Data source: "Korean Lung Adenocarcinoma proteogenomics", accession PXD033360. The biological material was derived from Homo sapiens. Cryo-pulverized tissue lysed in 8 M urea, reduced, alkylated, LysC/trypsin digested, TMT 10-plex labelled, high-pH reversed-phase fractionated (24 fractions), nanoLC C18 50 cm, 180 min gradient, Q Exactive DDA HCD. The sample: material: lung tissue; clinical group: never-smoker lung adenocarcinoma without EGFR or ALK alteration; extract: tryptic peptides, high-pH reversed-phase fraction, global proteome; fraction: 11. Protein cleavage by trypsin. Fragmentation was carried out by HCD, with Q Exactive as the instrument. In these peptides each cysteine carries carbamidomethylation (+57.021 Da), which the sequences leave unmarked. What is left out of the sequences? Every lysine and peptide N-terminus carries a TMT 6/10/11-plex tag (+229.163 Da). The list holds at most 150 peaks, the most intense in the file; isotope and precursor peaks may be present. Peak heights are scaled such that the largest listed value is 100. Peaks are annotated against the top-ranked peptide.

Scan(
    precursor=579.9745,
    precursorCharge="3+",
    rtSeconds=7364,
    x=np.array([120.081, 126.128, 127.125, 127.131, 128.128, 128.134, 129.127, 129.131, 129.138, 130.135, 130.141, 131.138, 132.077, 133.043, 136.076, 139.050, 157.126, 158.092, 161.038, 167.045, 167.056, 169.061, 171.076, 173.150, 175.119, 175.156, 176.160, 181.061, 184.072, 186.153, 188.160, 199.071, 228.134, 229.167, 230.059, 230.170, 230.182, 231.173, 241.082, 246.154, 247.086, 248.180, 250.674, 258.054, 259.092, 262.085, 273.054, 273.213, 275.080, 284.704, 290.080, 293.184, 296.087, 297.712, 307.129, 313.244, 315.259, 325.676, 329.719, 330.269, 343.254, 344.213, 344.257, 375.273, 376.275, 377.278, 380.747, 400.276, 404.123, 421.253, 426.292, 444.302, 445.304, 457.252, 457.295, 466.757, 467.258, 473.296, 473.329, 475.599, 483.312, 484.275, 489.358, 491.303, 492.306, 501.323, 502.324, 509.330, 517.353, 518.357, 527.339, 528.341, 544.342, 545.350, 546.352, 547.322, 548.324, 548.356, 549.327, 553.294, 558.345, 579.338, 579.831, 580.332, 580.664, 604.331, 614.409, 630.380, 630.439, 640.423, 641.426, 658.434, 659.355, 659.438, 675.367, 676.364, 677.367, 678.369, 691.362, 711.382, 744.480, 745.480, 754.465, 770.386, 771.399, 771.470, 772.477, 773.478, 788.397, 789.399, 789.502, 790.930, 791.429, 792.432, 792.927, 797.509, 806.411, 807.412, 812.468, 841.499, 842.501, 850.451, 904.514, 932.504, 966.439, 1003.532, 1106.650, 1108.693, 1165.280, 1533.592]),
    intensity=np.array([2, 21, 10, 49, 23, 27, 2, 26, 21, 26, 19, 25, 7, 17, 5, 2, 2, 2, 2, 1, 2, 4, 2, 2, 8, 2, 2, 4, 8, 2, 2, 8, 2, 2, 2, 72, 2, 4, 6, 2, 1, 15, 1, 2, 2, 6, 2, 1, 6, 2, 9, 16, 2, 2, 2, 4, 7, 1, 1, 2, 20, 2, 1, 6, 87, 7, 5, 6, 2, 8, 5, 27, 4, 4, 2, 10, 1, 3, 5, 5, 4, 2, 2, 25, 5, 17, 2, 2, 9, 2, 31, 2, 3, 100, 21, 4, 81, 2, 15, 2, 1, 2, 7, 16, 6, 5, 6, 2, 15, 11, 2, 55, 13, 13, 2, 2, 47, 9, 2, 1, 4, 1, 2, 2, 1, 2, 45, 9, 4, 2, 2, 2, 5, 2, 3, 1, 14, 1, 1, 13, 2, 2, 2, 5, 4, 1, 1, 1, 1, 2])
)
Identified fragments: {"376.28": "y1", "491.30": "y2", "246.15": "y2²⁺", "548.32": "y3", "677.37": "y4", "806.41": "y5", "966.44": "y6", "343.25": "b1", "444.30": "b2", "545.35": "b3", "658.43": "b4", "772.48": "b5", "932.50": "b6", "473.30": "y2-H2O", "659.36": "y4-H2O", "788.40": "y5-H2O", "426.29": "b2-H2O", "527.34": "b3-H2O", "640.42": "b4-H2O", "754.47": "b5-H2O", "315.26": "a1", "517.35": "a3", "630.44": "a4", "744.48": "a5", "904.51": "a6", "228.13": "int(IN)", "241.08": "int(EE-H2O)", "247.09": "int(NC-CO)", "259.09": "int(EE)", "262.09": "int(CE-CO)", "275.08": "int(NC)", "290.08": "int(CE)", "404.12": "int(NCE)", "133.04": "imm(C(cam))", "230.17": "cleaved tag", "126.13": "reporter", "127.13": "reporter", "127.13": "reporter", "128.13": "reporter", "128.13": "reporter", "129.13": "reporter", "129.13": "reporter", "129.14": "reporter", "130.14": "reporter", "130.14": "reporter", "131.14": "reporter", "231.17": "cleaved tag 13C", "344.26": "b1 13C", "377.28": "y1 13C", "445.30": "b2 13C", "492.31": "y2 13C", "518.36": "a3 13C", "528.34": "b3-H2O 13C", "546.35": "b3 13C", "549.33": "y3 13C", "641.43": "b4-H2O 13C", "659.44": "b4 13C", "678.37": "y4 13C", "745.48": "a5 13C", "773.48": "b5 13C", "789.40": "y5-H2O 13C", "807.41": "y5 13C"}
Rank 1: LTTINCEEGDK (very high)
Modified residues: only the fixed ones
Monoisotopic mass: 1736.9020 Da
Explained intensity: 77%
Backbone bonds with an ion: 10 of 10
Observed mass: 1736.902 Da
Residues whose order the peaks leave open: none